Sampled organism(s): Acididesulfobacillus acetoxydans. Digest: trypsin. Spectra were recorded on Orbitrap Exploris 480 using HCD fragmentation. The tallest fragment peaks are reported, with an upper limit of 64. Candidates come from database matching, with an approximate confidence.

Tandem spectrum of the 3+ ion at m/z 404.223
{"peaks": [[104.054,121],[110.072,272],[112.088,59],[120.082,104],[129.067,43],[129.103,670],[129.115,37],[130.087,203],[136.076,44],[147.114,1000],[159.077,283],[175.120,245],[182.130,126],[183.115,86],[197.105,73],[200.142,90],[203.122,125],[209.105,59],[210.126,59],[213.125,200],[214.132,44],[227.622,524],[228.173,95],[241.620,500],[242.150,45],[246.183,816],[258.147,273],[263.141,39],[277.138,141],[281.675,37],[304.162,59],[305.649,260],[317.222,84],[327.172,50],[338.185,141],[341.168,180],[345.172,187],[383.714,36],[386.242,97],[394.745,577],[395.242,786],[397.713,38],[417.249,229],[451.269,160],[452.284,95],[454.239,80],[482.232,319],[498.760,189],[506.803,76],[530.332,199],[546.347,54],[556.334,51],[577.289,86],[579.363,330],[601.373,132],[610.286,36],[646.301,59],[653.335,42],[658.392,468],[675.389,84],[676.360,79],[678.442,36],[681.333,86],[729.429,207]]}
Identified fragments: y1 +R = 175.12, y2 +E = 304.16, y3 +I = 417.25, y4 +I = 530.33, y5 +A = 601.37, y6 +G = 658.39, y7 +A = 729.43, b3 +RMG = 345.17, b4 +H = 482.23, b4(2+) = 241.62, b5(2+) +A = 277.14, b6 +G = 610.29, b6(2+) = 305.65, b7 +A = 681.33, b7(2+) = 341.17, b8(2+) +I = 397.71, a1 = 129.12, a4 = 454.24, a7 = 653.34, internal-GAI = 242.15, immonium M = 104.05, immonium H = 110.07, immonium R-17 = 112.09
Sequences that fit:
1) RMGHAGAIIER 99%
Mods: none
Explained intensity: 33%
Cleavages seen: 8 of 10
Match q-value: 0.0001
Source protein: Succinate--CoA ligase [ADP-forming] subunit alpha (sucD, A0A8S0VX09)
Protein's organism: Acididesulfobacillus acetoxydans